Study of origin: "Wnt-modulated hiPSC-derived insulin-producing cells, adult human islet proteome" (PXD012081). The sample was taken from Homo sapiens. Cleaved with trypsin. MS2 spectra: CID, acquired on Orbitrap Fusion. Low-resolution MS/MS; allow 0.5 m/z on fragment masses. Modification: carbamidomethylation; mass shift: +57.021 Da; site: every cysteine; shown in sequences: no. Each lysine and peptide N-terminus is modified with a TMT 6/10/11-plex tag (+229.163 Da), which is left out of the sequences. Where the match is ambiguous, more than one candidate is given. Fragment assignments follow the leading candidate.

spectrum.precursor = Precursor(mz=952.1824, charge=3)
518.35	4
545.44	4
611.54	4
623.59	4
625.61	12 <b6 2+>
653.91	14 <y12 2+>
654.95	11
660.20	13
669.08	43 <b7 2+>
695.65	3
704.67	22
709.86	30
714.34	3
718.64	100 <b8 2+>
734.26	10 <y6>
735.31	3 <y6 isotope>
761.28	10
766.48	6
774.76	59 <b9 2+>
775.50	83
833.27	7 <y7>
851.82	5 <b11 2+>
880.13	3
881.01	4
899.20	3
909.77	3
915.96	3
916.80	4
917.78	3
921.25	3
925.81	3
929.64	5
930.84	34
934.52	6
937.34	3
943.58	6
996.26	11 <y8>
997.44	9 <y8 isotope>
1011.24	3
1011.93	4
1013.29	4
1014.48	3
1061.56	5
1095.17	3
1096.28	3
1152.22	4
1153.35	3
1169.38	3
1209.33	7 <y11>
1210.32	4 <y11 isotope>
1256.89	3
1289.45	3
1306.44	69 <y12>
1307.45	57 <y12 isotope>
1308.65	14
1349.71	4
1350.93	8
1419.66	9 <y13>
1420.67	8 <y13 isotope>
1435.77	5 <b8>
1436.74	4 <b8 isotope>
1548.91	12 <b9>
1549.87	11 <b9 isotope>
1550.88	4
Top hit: LKFQNCSVLPGGVYVSETQNR (secure)
Modified residues: only the fixed ones; Formula: C120[13C]8H206N32[15N]2O37S; Cleavages seen: 9 of 20; Protein: Nuclear pore complex protein Nup160 (NUP160, Q12769); Protein positions: 130-150; Residues whose order the peaks leave open: L1-C6, G12-V13, S16-R21